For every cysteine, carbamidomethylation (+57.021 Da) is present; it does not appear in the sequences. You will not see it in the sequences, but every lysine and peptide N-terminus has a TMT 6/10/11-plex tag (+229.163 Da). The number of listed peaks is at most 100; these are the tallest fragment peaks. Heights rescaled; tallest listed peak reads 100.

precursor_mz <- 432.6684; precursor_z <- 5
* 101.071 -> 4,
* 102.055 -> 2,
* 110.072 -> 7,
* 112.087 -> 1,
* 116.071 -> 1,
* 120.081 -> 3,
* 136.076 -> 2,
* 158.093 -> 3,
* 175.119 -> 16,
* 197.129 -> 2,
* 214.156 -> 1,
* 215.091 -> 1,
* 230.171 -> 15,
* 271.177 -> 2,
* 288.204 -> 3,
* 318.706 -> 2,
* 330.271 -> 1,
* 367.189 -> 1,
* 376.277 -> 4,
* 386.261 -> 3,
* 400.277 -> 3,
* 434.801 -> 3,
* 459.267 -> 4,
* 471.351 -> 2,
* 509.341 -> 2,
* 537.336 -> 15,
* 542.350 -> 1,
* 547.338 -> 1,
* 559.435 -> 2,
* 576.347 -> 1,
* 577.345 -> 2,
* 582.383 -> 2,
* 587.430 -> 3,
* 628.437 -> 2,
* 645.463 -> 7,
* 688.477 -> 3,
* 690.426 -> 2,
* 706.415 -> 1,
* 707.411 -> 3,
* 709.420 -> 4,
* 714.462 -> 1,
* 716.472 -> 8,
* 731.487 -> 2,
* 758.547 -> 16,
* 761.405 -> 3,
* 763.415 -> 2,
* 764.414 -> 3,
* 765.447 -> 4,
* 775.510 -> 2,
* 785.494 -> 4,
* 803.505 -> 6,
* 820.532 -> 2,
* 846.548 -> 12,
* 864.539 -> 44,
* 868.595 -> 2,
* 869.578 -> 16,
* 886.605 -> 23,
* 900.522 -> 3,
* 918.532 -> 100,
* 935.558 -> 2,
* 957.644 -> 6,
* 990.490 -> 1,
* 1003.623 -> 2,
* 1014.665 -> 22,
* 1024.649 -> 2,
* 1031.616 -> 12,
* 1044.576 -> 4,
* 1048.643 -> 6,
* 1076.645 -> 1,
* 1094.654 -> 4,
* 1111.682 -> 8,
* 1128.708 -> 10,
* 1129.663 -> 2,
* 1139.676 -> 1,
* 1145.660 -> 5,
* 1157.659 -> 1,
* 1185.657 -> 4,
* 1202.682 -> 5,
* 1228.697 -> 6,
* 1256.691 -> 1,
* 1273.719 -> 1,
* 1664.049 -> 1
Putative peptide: KESDLNGAQIKLR, probability 0.99
Mods: only the fixed ones
Molecular formula: C86[13C]12H170N23[15N]3O27
Precursor mass error: +0.6 ppm
Cleavages seen: 12 of 12
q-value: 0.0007
From protein: Lamin-B1 (LMNB1, P20700)
Taxon: Homo sapiens
Measured neutral mass: 2158.306 Da
Peaks accounted for: 101.071 imm Q, 102.055 imm E, 112.087 imm R-NH3, 158.093 y1-NH3, 175.119 y1, 230.171 cleaved tag, 271.177 y2-NH3, 288.204 y2, 471.351 IK internal, 559.435 a1, 587.430 b1, 628.437 y3-NH3, 645.463 y3, 688.477 a2, 716.472 b2, 758.547 y4, 775.510 a3, 785.494 b3-H2O, 803.505 b3, 869.578 y5-NH3, 886.605 y5, 900.522 b4-H2O, 918.532 b4, 957.644 y6, 1003.623 a5, 1014.665 y7, 1031.616 b5, 1111.682 y8-NH3, 1128.708 y8, 1145.660 b6, 1185.657 b7-NH3, 1202.682 b7, 1256.691 b8-NH3, 1273.719 b8

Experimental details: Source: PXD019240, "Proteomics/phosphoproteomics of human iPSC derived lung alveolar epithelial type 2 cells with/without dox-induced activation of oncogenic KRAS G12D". Derived from Homo sapiens. Sample conditions: strain: iPSC line with NKX2-1 GFP and SFTPC tdTomato reporters; material: iPSC-derived alveolar epithelial type 2 cells; genotype: doxycycline-inducible KRAS G12D in AAVS1; extract: whole proteome; tmt mix: doxycycline vs vehicle. Digestion enzyme: trypsin. MS instrument: Q Exactive HF-X. Charge deconvolution was applied to those fragments whose charge was readable.